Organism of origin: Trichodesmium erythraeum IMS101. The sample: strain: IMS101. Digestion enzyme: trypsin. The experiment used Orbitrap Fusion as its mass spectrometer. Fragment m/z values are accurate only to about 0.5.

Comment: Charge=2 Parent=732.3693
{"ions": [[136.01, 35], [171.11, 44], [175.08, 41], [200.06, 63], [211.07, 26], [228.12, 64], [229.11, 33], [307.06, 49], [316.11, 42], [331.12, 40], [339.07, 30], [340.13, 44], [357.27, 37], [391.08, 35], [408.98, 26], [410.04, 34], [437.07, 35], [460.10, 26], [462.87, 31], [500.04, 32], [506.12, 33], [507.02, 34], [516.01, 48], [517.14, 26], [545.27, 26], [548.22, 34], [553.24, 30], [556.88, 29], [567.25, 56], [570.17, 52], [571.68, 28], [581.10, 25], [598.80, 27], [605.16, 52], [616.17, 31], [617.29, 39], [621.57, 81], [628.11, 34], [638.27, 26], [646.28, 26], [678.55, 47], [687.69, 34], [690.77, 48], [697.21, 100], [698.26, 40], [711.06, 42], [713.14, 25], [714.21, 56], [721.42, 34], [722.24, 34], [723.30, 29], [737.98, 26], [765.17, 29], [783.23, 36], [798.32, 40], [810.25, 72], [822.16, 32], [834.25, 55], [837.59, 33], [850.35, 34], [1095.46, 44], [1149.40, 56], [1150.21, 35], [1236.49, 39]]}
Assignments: 136.01 Imm-Y, 200.06 a2, 211.07 b2-NH3, 228.12 b2, 307.06 y2, 697.21 y5, 698.26 y5 isotope, 810.25 y6, 1149.40 y9, 1150.21 y9 isotope, 1236.49 y10
Rank 1: NLSPNQINYIC[Carbamidomethyl]K 0.90
Monoisotopic mass: 1462.7238 Da; Precursor error: +0.1 ppm; Bonds covered: 5 of 11; From protein: Pentapeptide repeat (Tery_4098, Q10XB8); Protein positions: 688-699; Taxon: Trichodesmium erythraeum; Neutral mass: 1462.724 Da